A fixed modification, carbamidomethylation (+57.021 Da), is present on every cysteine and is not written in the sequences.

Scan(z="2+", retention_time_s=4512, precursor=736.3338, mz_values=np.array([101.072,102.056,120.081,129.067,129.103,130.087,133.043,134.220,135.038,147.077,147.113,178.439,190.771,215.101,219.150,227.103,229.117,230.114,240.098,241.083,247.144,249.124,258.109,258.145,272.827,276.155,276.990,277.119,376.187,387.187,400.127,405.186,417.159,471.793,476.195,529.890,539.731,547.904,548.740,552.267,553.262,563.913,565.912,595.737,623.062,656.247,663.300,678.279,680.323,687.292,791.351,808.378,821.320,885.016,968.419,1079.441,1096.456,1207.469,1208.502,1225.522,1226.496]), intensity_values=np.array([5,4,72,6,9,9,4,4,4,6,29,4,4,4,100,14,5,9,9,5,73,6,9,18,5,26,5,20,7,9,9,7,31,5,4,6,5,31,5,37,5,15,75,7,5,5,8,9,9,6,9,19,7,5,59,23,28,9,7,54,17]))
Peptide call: VFEQCQQFEEK - 99%
Modified residues: only the fixed ones
Bonds covered: 8 of 10
Order taken from the database: V1-F2, F8-E9
Peak identities: 219.150 a2; 247.144 b2; 120.081 F immonium; 968.419 y7; 1225.522 y9; 552.267 y4; 417.159 int(QCQ); 147.113 y1; 276.155 y2; 1079.441 y8-NH3; 277.119 int(FE); 808.378 y6; 258.145 y2-H2O; 678.279 y10-NH3++; 258.109 int(EQ); 129.103 y1-H2O; 130.087 y1-NH3; 240.098 int(EQ-H2O); 680.323 y5; 387.187 y3-H2O; 230.114 int(EQ-CO); 791.351 y6-NH3; 663.300 y5-NH3; 1208.502 y9-NH3; 376.187 b3; 249.124 int(FE-CO); 548.740 y8++; 539.731 y8-H2O++; 101.072 Q immonium; 476.195 y7-NH3++; 102.056 E immonium; 133.043 C(cam) immonium

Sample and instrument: The biological source of the sample is Homo sapiens. Experimental condition: material: colorectal tissue, microdissected cells (FFPE); clinical group: normal mucosa. Peptides were fragmented with HCD.